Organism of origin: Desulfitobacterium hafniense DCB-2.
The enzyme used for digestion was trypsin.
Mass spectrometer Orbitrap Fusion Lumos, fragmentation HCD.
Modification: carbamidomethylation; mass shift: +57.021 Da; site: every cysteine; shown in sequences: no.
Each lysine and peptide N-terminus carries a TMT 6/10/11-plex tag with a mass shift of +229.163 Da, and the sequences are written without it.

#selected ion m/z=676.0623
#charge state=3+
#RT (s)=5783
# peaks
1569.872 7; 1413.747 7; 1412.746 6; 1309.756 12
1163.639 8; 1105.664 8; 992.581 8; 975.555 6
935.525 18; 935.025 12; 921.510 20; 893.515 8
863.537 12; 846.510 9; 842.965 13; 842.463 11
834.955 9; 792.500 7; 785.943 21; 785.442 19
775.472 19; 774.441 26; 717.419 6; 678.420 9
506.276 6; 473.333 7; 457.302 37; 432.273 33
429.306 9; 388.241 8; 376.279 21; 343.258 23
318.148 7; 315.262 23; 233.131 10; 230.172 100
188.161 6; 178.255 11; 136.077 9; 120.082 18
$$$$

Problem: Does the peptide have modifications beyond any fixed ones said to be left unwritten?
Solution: No, none to report.

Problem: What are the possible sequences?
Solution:
#1 INPYGFIEAPYRK (99%)

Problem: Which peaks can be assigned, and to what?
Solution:
230.17,cleaved tag
457.30,b2+
432.27,y5++
774.44,b5+
315.26,a1+
343.26,b1+
785.94,y11++ isotope
376.28,y1+
921.51,b6+
785.44,y11++
775.47,y4-NH3+
120.08,Imm-F
842.97,y12++ isotope
1309.76,y9+
863.54,y5+
842.46,y12++
846.51,y5-NH3+
136.08,Imm-Y
429.31,a2+
678.42,y3-NH3+
893.52,a6+
1105.66,y7+
992.58,y6+
388.24,y4-NH3++
1163.64,b8+
792.50,y4+
318.15,internal-PYG
1569.87,y11+
717.42,b4+
975.56,y6-NH3+

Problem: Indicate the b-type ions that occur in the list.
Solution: b1, b2, b4, b5, b6 and b8.